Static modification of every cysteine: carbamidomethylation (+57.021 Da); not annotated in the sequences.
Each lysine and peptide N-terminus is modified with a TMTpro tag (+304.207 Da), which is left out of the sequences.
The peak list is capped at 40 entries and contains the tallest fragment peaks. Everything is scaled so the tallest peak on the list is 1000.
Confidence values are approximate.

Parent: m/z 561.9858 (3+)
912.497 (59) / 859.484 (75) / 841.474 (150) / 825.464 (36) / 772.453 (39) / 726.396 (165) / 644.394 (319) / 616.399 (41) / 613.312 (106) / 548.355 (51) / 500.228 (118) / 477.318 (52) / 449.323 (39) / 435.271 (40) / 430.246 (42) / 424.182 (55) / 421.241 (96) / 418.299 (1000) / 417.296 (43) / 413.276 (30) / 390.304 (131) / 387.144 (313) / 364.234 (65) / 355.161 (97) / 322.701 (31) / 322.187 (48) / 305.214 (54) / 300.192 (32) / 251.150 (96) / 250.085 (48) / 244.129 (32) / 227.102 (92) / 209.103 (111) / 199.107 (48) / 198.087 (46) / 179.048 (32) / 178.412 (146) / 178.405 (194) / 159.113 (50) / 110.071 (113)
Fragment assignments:
179.048: y1
250.085: y2
387.144: y3
500.228: y4
613.312: y5
726.396: y6
825.464: y7
912.497: y8
418.299: b1
644.394: b3
772.453: b4
859.484: b5
841.474: b5-H2O
390.304: a1
616.399: a3
199.107: internal PE-CO
209.103: internal HA
227.102: internal PE
251.150: internal LH
300.192: internal SVL
322.187: internal LHA
355.161: internal PEQ
364.234: internal LLH
413.276: internal SVLL
435.271: internal LLHA
477.318: internal LLLH
110.071: Imm-H
305.214: tag ion
Peptide candidates:
1. IPEQSVLLLHAC (very strong)
Molecular formula: C69[13C]7H127N17[15N]2O21S
Theoretical neutral mass: 1682.9350 Da
Error: +0.3 ppm
Share of listed intensity explained: 81%
Cleavages seen: 10 of 11
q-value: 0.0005
Protein: Aspartate aminotransferase, mitochondrial (GOT2, P00505)
Residues the ladder does not order: P2-E3

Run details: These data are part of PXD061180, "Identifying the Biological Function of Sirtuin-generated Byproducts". Species of origin: Homo sapiens. The sample: strain: HCT116; material: cell lysate; extract: soluble fraction after 48-58 °C heat gradient; multiplexed treatments: water control, O-acetyl-ADP-ribose, ADP-ribose, nicotinamide, NAD, AMP (1 mM each). Protein cleavage by trypsin. Instrument: Orbitrap Fusion Lumos (fragmentation by HCD).